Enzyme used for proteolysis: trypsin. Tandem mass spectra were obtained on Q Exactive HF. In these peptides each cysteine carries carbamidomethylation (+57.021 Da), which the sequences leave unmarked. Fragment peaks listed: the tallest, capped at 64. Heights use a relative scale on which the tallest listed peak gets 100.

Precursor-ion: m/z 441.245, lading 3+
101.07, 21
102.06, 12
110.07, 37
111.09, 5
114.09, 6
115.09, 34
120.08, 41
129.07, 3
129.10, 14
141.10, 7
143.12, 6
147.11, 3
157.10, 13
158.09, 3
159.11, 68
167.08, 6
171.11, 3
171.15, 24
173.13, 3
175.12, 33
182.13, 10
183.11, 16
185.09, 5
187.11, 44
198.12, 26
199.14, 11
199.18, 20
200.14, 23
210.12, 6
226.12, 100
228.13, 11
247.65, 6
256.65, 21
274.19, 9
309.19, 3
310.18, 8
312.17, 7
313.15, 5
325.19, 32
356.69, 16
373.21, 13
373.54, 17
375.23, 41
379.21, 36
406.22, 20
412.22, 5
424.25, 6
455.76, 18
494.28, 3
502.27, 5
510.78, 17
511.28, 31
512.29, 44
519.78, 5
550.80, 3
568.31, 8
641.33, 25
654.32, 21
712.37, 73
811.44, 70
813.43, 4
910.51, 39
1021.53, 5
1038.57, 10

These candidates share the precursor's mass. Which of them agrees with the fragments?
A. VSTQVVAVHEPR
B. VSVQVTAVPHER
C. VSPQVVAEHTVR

C
In terms of matched b and y ions, the counts are 3 for A, 3 for B and 17 for C.

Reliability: 99%
Annotation:
- 101.07: imm Q
- 102.06: imm E
- 110.07: imm H
- 143.12: int VA-28
- 157.10: int SP-28
- 158.09: y1-17
- 159.11: a2
- 167.08: int SP-18
- 171.11: int VA
- 171.15: int VV-28
- 175.12: y1
- 185.09: int SP
- 187.11: b2
- 198.12: int PQ-28
- 199.14: int VV
- 200.14: int QV-28
- 226.12: int PQ
- 228.13: int QV
- 247.65: y4-18^2+
- 256.65: y4^2+
- 274.19: y2
- 312.17: y5-18^2+
- 313.15: int SPQ
- 325.19: int PQV
- 356.69: y6^2+
- 375.23: y3
- 379.21: y10^3+
- 406.22: y7^2+
- 412.22: b4
- 424.25: int PQVV
- 455.76: y8^2+
- 494.28: y4-18
- 510.78: y9-18^2+
- 512.29: y4
- 519.78: y9^2+
- 568.31: y10^2+
- 641.33: y5
- 712.37: y6
- 811.44: y7
- 910.51: y8
- 1021.53: y9-17
- 1038.57: y9